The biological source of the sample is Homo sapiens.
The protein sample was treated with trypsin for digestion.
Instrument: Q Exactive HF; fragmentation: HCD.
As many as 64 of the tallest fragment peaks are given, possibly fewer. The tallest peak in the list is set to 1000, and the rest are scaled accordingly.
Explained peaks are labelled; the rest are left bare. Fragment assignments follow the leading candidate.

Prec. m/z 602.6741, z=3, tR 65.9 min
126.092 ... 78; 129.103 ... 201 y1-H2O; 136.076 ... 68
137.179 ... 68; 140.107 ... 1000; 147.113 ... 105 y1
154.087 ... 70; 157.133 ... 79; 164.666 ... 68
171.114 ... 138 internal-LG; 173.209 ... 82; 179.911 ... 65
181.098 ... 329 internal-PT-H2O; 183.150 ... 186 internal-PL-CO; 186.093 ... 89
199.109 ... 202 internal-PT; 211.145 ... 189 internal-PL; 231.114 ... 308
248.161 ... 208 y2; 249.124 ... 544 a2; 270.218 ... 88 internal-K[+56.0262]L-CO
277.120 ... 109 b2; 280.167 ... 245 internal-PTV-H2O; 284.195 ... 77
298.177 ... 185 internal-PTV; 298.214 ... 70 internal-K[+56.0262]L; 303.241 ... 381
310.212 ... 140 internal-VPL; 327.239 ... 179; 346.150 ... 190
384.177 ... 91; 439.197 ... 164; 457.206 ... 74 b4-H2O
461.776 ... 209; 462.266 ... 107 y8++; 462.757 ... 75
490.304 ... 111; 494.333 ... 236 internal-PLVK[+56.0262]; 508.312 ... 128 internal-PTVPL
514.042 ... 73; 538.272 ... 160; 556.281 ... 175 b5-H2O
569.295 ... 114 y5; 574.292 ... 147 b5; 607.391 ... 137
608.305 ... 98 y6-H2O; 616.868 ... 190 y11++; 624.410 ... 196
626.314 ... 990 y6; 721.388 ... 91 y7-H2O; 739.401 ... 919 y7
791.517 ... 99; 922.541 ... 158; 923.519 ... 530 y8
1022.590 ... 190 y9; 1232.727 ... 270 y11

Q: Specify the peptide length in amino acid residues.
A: The peptide is 16 residues long.

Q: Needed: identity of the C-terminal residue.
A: Lysine (K).

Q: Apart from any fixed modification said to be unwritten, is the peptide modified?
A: Yes. Present: propionylation on K9.

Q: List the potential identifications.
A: EFPTVPLVK[+56.0262]LGSSFTK
Assignment confidence: 0.90
Other contenders: n/a

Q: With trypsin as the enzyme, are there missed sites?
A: No missed cleavages.